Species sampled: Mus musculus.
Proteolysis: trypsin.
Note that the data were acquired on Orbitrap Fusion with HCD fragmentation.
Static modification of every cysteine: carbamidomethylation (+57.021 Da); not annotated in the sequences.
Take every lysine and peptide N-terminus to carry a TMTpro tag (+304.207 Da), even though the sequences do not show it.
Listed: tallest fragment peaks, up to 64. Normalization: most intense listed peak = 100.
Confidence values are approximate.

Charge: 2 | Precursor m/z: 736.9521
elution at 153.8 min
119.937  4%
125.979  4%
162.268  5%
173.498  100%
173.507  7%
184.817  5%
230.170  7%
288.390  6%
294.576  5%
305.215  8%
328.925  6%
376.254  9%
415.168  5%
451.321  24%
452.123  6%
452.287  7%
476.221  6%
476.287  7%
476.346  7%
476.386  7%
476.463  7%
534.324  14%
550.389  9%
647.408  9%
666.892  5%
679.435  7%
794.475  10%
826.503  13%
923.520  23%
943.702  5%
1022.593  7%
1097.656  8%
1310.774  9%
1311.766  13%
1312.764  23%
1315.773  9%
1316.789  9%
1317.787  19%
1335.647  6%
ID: ASALFEVK (very high)
Modified residues: only the fixed ones
Molecular formula: C56[13C]14H115N11[15N]4O18
Calculated monoisotopic mass: 1471.8896 Da
Precursor error: +0.1 ppm
Explained intensity: 32%
Bonds covered: 6 of 7
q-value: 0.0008
Protein: Lysosome-associated membrane glycoprotein 1 (Lamp1, P11438)
Measured neutral mass: 1471.890 Da
Cleavage: one end was not made by the enzyme
Residues whose order the peaks leave open: S2-A3
Assignments:
intact tag 305.22
b1 376.25
y1 451.32
b3 534.32
y2 550.39
b4 647.41
y3 679.44
b5 794.48
y4 826.50
b6 923.52
b7 1022.59
y7 1097.66